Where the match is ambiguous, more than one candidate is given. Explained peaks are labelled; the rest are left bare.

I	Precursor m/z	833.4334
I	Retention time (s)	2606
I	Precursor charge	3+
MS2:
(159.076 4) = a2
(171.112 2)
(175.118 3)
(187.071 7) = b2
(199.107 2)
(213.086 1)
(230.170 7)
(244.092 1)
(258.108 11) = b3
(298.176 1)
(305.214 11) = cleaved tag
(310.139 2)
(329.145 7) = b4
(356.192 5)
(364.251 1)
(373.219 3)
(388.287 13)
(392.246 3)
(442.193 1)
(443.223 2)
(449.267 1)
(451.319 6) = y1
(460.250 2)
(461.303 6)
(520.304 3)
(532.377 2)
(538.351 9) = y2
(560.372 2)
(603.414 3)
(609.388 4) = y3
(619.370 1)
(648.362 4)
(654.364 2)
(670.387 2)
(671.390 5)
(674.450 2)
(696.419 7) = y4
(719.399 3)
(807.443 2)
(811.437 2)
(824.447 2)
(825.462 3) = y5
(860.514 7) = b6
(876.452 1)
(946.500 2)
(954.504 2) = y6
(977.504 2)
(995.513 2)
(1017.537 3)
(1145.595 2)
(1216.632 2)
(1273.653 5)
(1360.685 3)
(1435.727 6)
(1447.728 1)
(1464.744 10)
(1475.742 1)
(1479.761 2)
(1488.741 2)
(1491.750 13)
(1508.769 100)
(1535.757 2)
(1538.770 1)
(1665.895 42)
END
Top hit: DAAAVK[+304.2071]PTENNEEESASK[+304.2071] (high)
Chemical formula: C92[13C]14H174N24[15N]4O40
Monoisotopic mass: 2497.2793 Da
Error: -0.4 ppm
Neutral mass: 2497.278 Da
Order not fixed by the main ion series: D1-A2, V5-K6, P7-E12

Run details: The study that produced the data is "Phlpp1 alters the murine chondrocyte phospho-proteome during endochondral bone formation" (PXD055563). Species: Mus musculus. Conditions of this sample: material: chondrocytes; extract: total protein (unenriched); fraction: 10. Protein cleavage by trypsin. MS used: Orbitrap Fusion Lumos.